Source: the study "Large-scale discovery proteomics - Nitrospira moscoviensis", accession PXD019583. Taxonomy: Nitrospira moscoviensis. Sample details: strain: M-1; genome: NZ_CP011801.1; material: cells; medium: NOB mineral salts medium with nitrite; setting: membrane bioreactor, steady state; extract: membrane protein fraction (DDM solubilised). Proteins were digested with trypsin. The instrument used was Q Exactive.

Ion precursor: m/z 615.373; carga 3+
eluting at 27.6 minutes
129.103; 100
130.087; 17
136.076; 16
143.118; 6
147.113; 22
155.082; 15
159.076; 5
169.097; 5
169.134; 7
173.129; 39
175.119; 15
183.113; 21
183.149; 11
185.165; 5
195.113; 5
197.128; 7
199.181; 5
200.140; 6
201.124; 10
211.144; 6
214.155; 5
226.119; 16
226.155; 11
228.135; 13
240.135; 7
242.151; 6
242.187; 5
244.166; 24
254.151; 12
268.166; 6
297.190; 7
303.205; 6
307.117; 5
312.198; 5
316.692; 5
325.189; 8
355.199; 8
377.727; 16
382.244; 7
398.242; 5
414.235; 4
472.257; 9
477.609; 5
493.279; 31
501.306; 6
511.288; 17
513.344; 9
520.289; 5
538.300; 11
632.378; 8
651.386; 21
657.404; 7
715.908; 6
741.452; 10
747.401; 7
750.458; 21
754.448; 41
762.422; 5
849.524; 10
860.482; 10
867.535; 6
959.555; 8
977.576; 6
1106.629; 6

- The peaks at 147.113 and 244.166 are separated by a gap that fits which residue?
  Measured gap 97.053 versus residue mass 97.053: a match to proline (P).

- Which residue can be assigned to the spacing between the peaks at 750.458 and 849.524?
  It works out to 99.066, which fits valine (V) (residue mass 99.068).

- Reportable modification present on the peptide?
  Yes. What should be reported: cyclisation to pyroglutamate on the N-terminus.

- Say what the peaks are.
    147.113 y1 +K
  244.166 y2 +P
  501.306 y4 +KE
  657.404 y6 +GV
  754.448 y7 +P
  377.727 y7^2+
  867.535 y8 +L
  538.300 b5
  651.386 b6 +I
  750.458 b7 +V
  849.524 b8 +V
  977.576 b9 +Q
  129.103 y1-H2O
  130.087 y1-NH3
  226.155 y2-H2O
  355.199 y3-H2O
  242.151 y4-H2O^2+
  520.289 b5-H2O
  254.151 a3
  268.166 internal LPG
  382.244 internal PGVK
  414.235 internal GVKE
  511.288 internal PGVKE

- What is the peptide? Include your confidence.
    [Gln->pyro-Glu]-QGLKQIVVQLPGVKEPK 0.99

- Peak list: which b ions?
  b5, b6, b7, b8 and b9.

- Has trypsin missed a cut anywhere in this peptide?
  2 missed: after K4 and K14.